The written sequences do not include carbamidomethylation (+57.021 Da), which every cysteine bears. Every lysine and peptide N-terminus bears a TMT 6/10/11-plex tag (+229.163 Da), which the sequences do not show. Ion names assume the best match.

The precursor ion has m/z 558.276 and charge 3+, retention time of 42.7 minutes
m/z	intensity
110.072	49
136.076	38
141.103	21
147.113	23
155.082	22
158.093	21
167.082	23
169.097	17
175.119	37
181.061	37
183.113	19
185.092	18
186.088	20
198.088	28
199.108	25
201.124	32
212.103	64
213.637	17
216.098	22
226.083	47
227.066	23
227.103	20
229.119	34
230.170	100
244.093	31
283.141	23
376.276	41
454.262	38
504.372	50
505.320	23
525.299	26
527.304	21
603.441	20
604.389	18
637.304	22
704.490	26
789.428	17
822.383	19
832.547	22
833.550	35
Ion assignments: 175.119 -> y1 | 454.262 -> b2 | 525.299 -> b3 | 158.093 -> y1-NH3 | 110.072 -> immonium H | 136.076 -> immonium Y | 230.170 -> cleaved tag
Likeliest peptide: SHAPETPEEYQR
Probability correct: 90%
Mods: only the fixed ones | Formula: C69[13C]4H110N19[15N]O25 | Monoisotopic mass: 1671.8056 Da | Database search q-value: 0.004

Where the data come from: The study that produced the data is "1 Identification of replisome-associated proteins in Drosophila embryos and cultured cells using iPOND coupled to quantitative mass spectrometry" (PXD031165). The sample was sourced from Drosophila melanogaster. Recorded for this sample: extract: iPOND streptavidin pull-down of EdU-labelled nascent chromatin; multiplexed conditions: EdU pulse and thymidine chase replicates. Proteolysis: trypsin. The technique used to fragment the peptides was HCD.